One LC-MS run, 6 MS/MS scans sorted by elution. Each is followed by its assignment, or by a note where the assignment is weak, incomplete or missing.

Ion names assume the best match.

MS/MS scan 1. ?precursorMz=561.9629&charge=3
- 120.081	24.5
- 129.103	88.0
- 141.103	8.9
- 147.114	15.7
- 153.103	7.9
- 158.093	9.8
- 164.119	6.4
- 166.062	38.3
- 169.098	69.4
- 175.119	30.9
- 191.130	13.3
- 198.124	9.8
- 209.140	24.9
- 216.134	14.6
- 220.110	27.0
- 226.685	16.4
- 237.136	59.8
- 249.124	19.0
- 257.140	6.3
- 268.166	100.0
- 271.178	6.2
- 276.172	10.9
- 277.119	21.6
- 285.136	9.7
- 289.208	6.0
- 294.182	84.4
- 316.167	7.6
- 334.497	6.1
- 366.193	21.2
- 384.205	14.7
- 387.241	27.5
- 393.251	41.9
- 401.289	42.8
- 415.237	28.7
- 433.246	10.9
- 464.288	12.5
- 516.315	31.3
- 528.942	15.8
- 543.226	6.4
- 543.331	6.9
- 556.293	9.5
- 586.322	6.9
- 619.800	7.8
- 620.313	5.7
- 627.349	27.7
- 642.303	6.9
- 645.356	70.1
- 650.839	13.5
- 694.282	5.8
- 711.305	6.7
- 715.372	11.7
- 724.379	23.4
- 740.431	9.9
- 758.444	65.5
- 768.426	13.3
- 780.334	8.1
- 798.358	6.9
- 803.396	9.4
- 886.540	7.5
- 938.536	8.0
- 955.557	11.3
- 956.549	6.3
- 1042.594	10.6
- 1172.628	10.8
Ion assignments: 645.356 y5; 758.444 y6; 237.136 b2; 401.289 y3; 516.315 y4; 175.119 y1; 627.349 y5-H2O; 209.140 a2; 120.081 immonium F; 724.379 y12 2+; 277.119 internal FE; 366.193 b3-H2O; 249.124 internal FE-CO; 528.942 y13 3+; 384.205 b3; 650.839 y11 2+; 715.372 y12-H2O 2+; 955.557 y8; 1042.594 y9; 740.431 y6-H2O; 198.124 internal S(-h2o)K; 158.093 y1-NH3; 285.136 internal HF; 556.293 precursor-NH3 3+; 780.334 b7-H2O; 938.536 y8-NH3; 886.540 y7; 642.303 b11 2+; 586.322 y10 2+; 711.305 b6-H2O; 543.226 internal HFEE; 257.140 internal HF-CO; 271.178 y2-NH3
Best hit: VHFEESS(-h2o)KLEDLLR
Probability: 65%
Alternative assignments: VHFEES(-h2o)SKLEDLLR (20%); VHFEE(-h2o)SSKLEDLLR (5%)

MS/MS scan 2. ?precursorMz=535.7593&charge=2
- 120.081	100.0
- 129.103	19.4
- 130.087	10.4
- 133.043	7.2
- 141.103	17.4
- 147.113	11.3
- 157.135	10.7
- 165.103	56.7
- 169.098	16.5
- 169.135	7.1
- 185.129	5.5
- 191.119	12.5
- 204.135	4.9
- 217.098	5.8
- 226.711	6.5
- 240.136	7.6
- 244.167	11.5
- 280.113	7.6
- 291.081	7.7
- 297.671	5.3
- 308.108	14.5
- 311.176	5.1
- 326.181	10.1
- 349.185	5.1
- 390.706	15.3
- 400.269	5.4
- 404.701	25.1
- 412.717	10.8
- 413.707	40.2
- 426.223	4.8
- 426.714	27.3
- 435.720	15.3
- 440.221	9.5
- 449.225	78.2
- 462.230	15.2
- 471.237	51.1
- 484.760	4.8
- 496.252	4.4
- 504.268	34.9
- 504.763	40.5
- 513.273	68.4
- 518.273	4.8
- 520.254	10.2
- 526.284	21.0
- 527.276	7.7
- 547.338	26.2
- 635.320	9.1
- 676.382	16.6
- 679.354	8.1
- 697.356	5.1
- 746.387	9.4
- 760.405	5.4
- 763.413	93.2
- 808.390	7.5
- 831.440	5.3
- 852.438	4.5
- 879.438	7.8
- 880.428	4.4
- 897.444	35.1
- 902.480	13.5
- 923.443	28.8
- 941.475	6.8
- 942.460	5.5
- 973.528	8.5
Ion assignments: 120.081 immonium F; 763.413 y6; 923.443 y7; 547.338 y4; 129.103 y1-H2O; 676.382 y5; 462.230 y7 2+; 308.108 b2; 244.167 y2; 147.113 y1; 130.087 y1-NH3; 520.254 internal SEFR; 746.387 y6-NH3; 280.113 a2; 133.043 immonium C(cam); 400.269 y3
Best hit: FC(cam)SEFRPK
Probability: 99%
Alternative assignments: none found

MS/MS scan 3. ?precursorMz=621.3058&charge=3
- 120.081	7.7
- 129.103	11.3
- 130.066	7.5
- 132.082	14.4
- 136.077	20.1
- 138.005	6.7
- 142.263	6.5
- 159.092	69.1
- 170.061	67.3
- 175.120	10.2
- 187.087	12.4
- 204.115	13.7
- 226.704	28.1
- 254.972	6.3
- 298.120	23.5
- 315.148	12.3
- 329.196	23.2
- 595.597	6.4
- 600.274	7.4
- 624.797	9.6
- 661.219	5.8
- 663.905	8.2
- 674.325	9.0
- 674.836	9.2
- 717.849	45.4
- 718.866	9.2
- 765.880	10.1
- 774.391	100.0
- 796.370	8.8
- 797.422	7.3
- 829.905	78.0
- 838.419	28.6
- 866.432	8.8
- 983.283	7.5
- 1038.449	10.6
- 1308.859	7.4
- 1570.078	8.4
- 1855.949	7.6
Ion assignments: 774.391 y14 2+; 829.905 y15-NH3 2+; 159.092 immonium W; 717.849 y13 2+; 838.419 y15 2+; 298.120 b2-NH3; 329.196 y3; 315.148 b2; 175.120 y1; 765.880 y14-NH3 2+; 624.797 y11 2+; 674.325 y12 2+; 797.422 y7
Best hit: WQLSVATEQPELEGPR, carrying a sodium ion in place of a proton (+21.982 Da) at an undetermined site
Probability: 90%
Alternative assignments: none found

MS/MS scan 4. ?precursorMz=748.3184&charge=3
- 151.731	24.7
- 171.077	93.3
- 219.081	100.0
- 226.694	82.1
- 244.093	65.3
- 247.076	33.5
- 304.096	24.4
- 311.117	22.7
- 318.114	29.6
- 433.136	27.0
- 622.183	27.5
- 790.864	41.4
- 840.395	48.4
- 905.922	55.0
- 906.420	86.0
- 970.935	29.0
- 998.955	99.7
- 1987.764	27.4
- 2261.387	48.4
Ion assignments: 219.081 a2; 998.955 y17 2+; 906.420 y15 2+ M+1; 905.922 y15 2+; 840.395 y14 2+; 790.864 y13 2+; 247.076 b2; 318.114 internal MGE; 433.136 b4; 304.096 b3
Best hit: DMGEMVTQGQTDAQYMFLR with a sodium ion in place of a proton (+21.982 Da) (unlocalised)
Probability: 35%
Alternative assignments: none found

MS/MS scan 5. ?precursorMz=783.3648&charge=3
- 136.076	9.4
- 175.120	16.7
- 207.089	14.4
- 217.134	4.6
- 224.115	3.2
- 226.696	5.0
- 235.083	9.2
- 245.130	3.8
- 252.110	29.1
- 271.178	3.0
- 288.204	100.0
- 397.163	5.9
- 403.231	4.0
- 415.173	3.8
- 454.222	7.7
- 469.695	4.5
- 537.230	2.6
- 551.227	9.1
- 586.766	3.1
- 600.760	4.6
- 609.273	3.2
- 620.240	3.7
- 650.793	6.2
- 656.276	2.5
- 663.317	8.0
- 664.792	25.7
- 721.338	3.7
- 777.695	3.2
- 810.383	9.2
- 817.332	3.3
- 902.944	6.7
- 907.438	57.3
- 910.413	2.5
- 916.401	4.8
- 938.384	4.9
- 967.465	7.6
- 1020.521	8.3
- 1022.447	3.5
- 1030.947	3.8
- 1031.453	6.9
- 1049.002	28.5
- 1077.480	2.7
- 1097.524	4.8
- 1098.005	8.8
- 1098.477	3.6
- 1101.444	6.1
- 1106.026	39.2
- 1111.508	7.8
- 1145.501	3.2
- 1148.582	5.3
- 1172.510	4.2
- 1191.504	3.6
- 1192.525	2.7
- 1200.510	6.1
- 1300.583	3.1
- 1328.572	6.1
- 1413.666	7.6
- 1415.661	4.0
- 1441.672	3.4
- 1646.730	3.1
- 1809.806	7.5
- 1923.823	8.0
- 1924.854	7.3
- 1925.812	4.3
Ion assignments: no ion series assigned
Best hit: unknown

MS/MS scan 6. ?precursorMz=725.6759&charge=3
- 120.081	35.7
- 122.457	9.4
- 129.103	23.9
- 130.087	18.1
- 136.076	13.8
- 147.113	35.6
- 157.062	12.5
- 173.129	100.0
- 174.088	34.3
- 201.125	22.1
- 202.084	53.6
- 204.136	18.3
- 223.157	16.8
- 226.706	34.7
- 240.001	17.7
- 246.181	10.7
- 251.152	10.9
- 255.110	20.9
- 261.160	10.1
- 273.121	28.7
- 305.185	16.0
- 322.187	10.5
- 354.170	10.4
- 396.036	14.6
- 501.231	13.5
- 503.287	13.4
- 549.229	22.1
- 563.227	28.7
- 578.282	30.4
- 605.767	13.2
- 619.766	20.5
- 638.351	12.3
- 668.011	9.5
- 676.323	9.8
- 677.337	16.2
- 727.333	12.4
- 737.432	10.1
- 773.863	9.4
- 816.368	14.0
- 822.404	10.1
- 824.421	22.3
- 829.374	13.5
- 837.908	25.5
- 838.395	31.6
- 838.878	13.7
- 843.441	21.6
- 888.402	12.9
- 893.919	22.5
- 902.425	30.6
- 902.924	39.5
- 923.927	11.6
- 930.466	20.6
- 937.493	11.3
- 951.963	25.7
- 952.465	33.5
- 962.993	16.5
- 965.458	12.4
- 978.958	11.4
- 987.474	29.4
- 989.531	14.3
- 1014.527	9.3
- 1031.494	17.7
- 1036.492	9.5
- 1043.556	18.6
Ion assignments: 202.084 b2; 902.924 y16 2+ M+1; 120.081 immonium F; 147.113 y1; 174.088 a2; 952.465 y17 2+ M+1; 902.425 y16 2+; 578.282 y6; 987.474 y18 2+; 273.121 b3; 951.963 y17 2+; 837.908 y15 2+; 129.103 y1-H2O; 893.919 y16-NH3 2+; 824.421 y8; 255.110 b3-H2O; 204.136 y2; 130.087 y1-NH3; 305.185 y3; 501.231 b5; 503.287 internal ELLF; 978.958 y18-NH3 2+; 937.493 y9
Best hit: NSAVETVEQELLFVGSETGK and a calcium ion in place of two protons (+37.947 Da), position not fixed by the fragments
Probability: 90%
Alternative assignments: none found

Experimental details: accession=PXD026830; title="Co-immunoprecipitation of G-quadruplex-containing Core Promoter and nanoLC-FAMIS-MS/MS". Species: Homo sapiens. Sample conditions: strain: HEK293T; material: nuclear extract; extract: pull-down with biotinylated G4-containing core promoter DNA; treatment: vehicle (DMSO). Peptides were produced with trypsin as the protease. Precursors were fragmented using HCD; instrument: Orbitrap Exploris 480.